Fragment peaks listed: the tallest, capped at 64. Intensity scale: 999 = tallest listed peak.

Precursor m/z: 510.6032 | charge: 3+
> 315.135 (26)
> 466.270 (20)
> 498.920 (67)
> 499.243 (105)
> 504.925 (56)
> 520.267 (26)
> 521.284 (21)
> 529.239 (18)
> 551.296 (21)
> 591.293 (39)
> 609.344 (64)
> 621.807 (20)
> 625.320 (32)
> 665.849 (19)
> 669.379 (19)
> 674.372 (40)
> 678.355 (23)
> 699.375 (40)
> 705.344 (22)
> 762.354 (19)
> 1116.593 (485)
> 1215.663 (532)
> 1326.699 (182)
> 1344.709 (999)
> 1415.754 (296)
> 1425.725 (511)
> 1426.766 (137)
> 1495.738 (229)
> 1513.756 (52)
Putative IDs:
  NAEVVRVGNDGIMR (confident, 99%)
PTMs: none
Elemental formula: C62H108N22O21S
Monoisotopic mass: 1528.7780 Da
Intensity explained: 66%
Cleavages seen: 8 of 13
Source protein: Tail fiber protein (A0A6M4B7C7)
Location: 114-127
Stretches of unproven order: V5-R6, D10-R14
Peak annotations:
1344.71	y12
1215.66	y11
1116.59	y10
1415.75	y13
1326.70	y12-H2O
504.93	precursor-NH3+++
699.38	y13-H2O++
591.29	y5
315.14	b3
705.34	y6
669.38	b6
762.35	y7

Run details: Peptides were generated by digestion with trypsin. Measurements were performed with timsTOF HT as the instrument.